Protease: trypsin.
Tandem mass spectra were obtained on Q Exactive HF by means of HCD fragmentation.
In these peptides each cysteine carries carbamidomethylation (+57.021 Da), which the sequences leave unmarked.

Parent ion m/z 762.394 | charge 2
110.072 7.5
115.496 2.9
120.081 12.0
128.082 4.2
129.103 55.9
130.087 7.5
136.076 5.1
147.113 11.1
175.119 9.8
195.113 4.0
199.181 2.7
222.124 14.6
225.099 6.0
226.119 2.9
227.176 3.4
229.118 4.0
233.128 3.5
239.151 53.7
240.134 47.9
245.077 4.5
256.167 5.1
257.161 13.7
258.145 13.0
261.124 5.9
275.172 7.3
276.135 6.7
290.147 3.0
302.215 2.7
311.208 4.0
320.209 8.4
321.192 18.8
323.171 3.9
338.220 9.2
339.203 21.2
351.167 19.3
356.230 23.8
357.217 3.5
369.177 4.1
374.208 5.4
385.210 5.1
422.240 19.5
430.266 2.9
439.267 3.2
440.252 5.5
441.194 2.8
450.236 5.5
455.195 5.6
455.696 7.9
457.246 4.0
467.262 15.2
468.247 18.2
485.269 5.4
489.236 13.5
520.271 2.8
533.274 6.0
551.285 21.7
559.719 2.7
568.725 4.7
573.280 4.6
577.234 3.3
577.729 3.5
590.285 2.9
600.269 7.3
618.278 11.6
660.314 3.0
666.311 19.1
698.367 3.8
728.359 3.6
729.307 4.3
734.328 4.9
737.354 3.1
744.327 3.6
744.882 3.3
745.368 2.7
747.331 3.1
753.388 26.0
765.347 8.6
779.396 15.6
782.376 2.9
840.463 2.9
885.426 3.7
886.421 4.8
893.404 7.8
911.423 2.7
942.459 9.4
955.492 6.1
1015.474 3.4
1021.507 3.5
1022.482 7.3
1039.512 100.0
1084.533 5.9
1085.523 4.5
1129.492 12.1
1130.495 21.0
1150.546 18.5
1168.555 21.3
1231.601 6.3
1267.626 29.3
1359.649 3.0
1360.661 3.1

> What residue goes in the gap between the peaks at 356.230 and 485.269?
Gap of 129.039 observed, consistent with residue mass 129.043 for glutamine (Q) with deamidation.

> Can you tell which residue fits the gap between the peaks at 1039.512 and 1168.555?
The difference is 129.043, which corresponds to glutamine (Q) with deamidation, residue mass 129.043.

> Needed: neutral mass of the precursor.
Multiplying (m/z − 1.00728) by 2 gives a neutral mass of 1522.773 Da.

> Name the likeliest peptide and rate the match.
QKVQ[Deamidated]PYLDEFQK
Confidence: high

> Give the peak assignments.
immonium F 120.081
y1-H2O 129.103
y1-NH3 130.087
immonium Y 136.076
y1 147.113
internal VQ[Deamidated] 229.118
internal PY-CO 233.128
b2-H2O 239.151
b2-NH3 240.134
internal DE 245.077
b2 257.161
y2-NH3 258.145
internal PY 261.124
y2 275.172
internal FQ 276.135
b3-H2O 338.220
b3-NH3 339.203
b3 356.230
internal PYL 374.208
y3 422.240
b4-H2O 467.262
b4-NH3 468.247
b4 485.269
internal VQ[Deamidated]PY 489.236
y4-H2O 533.274
y4 551.285
internal PYLDE 618.278
y5 666.311
y11++ 698.367
b6-NH3 728.359
precursor-H2O++ 753.388
internal PYLDEF 765.347
y6 779.396
b7-H2O 840.463
y7 942.459
b8-H2O 955.492
y8-H2O 1021.507
y8-NH3 1022.482
y8 1039.512
b9-H2O 1084.533
b9-NH3 1085.523
y9-H2O 1150.546
y9 1168.555
b10-H2O 1231.601
y10 1267.626
b11-H2O 1359.649
b11-H2O isotope 1360.661

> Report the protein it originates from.
Apolipoprotein A-I (APOA1, P15497, Bos taurus), residues 118 to 129 (not unique: other genes encoding it, 2).

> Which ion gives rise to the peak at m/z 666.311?
For m/z 666.311, the assignment is y5: the last 5 residues (DEFQK), charge 1+.